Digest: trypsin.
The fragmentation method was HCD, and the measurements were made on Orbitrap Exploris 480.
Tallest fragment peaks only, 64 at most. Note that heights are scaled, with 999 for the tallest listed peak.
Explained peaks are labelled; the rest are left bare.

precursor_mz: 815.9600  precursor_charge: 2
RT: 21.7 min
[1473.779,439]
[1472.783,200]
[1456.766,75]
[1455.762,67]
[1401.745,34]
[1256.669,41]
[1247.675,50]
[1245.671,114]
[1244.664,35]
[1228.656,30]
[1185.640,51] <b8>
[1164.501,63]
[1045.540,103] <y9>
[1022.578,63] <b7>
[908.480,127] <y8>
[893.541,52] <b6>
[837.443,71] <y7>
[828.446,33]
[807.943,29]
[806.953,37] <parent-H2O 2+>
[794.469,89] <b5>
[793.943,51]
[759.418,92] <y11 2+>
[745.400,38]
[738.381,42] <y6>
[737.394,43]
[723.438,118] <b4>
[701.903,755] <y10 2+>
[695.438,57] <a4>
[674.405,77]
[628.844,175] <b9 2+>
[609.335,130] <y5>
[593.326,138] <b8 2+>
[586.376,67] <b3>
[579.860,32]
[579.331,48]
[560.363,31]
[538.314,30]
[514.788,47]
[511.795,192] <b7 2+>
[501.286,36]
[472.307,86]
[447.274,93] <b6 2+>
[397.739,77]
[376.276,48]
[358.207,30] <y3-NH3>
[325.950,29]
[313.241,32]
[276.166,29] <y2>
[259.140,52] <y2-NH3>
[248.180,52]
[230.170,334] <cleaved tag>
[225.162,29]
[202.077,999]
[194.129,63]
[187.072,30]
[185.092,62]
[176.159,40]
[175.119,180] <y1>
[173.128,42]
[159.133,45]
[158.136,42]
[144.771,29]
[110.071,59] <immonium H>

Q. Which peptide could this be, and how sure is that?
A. LDK[+229.1629]HAVEYAVTR 99%

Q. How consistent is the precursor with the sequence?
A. With a calculated m/z of 815.9593, the error comes to +0.8 ppm.

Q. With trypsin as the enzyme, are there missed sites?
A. 1, located after K3.

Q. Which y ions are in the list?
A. y1, y2, y5, y6, y7, y8, y9, y10 and y11.

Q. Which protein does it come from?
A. Small ribosomal subunit protein bS6 (rpsF, A0A1Z3W1I8, Chryseobacterium indologenes), residues 93 to 104.